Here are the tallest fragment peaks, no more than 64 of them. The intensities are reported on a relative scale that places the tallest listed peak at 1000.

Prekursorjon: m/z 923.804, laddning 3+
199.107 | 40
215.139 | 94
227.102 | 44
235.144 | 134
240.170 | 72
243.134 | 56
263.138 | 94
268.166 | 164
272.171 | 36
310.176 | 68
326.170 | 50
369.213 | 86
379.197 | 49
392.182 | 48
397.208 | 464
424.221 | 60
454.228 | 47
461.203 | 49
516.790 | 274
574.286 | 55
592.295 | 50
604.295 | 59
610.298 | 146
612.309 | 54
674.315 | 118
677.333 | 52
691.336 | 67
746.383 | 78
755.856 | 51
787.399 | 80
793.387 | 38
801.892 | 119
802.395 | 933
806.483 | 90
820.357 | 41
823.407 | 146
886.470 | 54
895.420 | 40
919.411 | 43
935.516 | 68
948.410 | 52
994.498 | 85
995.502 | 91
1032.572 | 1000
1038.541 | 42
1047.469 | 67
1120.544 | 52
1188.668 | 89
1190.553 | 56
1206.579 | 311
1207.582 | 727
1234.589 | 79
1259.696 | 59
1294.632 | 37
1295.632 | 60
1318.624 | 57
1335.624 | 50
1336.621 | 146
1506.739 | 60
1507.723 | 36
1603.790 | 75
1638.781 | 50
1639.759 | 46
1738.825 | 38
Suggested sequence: VYESIVKGEDNFEAGVPESFNVLVK
Confidence: 99%
Modified residues: none
Chemical formula: C126H193N29O41
Calculated mass: 2768.3909 Da
Share of listed intensity explained: 32%
Backbone bonds with an ion: 12 of 24
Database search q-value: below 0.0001
Species: Paracoccus denitrificans
Measured neutral mass: 2768.390 Da
Marked peaks:
199.107 | 40 = unknown
215.139 | 94 = unknown
227.102 | 44 = unknown
235.144 | 134 = a2+
240.170 | 72 = unknown
243.134 | 56 = unknown
263.138 | 94 = b2+
268.166 | 164 = unknown
272.171 | 36 = unknown
310.176 | 68 = unknown
326.170 | 50 = int(VPE)
369.213 | 86 = unknown
379.197 | 49 = unknown
392.182 | 48 = b3+
397.208 | 464 = unknown
424.221 | 60 = unknown
454.228 | 47 = unknown
461.203 | 49 = b4-H2O+
516.790 | 274 = y9++
574.286 | 55 = b5-H2O+
592.295 | 50 = b5+
604.295 | 59 = unknown
610.298 | 146 = unknown
612.309 | 54 = unknown
674.315 | 118 = int(PESFNV)
677.333 | 52 = unknown
691.336 | 67 = b12++
746.383 | 78 = unknown
755.856 | 51 = b13++
787.399 | 80 = unknown
793.387 | 38 = unknown
801.892 | 119 = unknown
802.395 | 933 = unknown
806.483 | 90 = y7+
820.357 | 41 = unknown
823.407 | 146 = unknown
886.470 | 54 = unknown
895.420 | 40 = unknown
919.411 | 43 = unknown
935.516 | 68 = y8+
948.410 | 52 = unknown
994.498 | 85 = unknown
995.502 | 91 = unknown
1032.572 | 1000 = y9+
1038.541 | 42 = unknown
1047.469 | 67 = unknown
1120.544 | 52 = b10+
1188.668 | 89 = y11+
1190.553 | 56 = unknown
1206.579 | 311 = unknown
1207.582 | 727 = unknown
1234.589 | 79 = b11+
1259.696 | 59 = y12+
1294.632 | 37 = unknown
1295.632 | 60 = unknown
1318.624 | 57 = unknown
1335.624 | 50 = unknown
1336.621 | 146 = unknown
1506.739 | 60 = unknown
1507.723 | 36 = unknown
1603.790 | 75 = unknown
1638.781 | 50 = b15+
1639.759 | 46 = unknown
1738.825 | 38 = unknown
Likely interfering peptide: ELPGLEPDGDLVWNYK (2+, m/z 922.95): 243.134 b2+; 310.176 y2+; 397.208 b4+; 424.221 y3+; 610.298 y4+; 994.498 y8+; 1206.579 y10+; 1335.624 y11+

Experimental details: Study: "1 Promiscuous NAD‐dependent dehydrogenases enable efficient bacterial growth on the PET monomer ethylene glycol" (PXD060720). The sample analysed here came from Paracoccus denitrificans SD1. The sample: material: cells. The protein sample was treated with trypsin for digestion. These are HCD spectra acquired on Orbitrap Exploris 480.